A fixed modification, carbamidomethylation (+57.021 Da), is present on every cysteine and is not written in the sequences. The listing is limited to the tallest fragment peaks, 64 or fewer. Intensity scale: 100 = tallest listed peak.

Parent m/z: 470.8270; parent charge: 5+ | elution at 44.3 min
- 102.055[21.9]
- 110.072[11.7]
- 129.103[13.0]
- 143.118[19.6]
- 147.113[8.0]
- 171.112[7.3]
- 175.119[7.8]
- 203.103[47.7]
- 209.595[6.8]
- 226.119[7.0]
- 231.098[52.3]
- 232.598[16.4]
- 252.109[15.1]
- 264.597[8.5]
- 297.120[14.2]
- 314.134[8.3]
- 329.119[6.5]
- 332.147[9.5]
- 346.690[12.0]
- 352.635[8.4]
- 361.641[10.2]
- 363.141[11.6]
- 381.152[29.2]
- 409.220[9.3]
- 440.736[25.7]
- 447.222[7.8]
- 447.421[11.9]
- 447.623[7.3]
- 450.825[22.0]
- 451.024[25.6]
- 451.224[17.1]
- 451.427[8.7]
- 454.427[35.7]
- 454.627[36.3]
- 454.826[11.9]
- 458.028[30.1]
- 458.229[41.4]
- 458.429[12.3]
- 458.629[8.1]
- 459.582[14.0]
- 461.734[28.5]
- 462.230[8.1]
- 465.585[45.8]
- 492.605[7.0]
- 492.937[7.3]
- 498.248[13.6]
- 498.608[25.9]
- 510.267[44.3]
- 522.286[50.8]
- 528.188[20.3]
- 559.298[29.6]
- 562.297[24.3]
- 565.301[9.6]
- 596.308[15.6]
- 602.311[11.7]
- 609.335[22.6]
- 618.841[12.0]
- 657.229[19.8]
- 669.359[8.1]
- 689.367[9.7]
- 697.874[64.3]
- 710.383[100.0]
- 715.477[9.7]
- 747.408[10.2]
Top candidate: HNEM[Oxidation]EEAVGTIKDKYERER
Certainty: high
Next best: none
Chemical formula: C97H156N30O36S | Monoisotopic mass: 2349.1019 Da | Precursor error: -1.4 ppm | Explained intensity: 42% | From protein: Serine/threonine-protein kinase MRCK beta (CDC42BPB, Q9Y5S2) | Organism: Homo sapiens | Precursor neutral mass: 2349.099 Da | Stretches of unproven order: H1-N2, K14-E18
Fragment assignments: 175.119 -> y1+; 440.736 -> y6++; 498.248 -> y7++; 562.297 -> y8++; 618.841 -> y9++; 669.359 -> y10++; 697.874 -> y11++; 465.585 -> y11+++; 747.408 -> y12++; 498.608 -> y12+++; 522.286 -> y13+++; 565.301 -> y14+++; 252.109 -> b2+; 381.152 -> b3+; 528.188 -> b4+; 264.597 -> b4++; 657.229 -> b5+; 329.119 -> b5++; 363.141 -> b3-H2O+; 458.028 -> p-CH4SO^5; 102.055 -> Imm-E; 110.072 -> Imm-H; 458.229 -> p-CH4SO^5 isotope; 458.429 -> p-CH4SO^5 2nd isotope; 458.629 -> p-CH4SO^5 3rd isotope

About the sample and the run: Sample source (organism): Homo sapiens. Sample conditions: material: cultured breast cancer cells. The sample was digested using trypsin. Fragmentation used: HCD.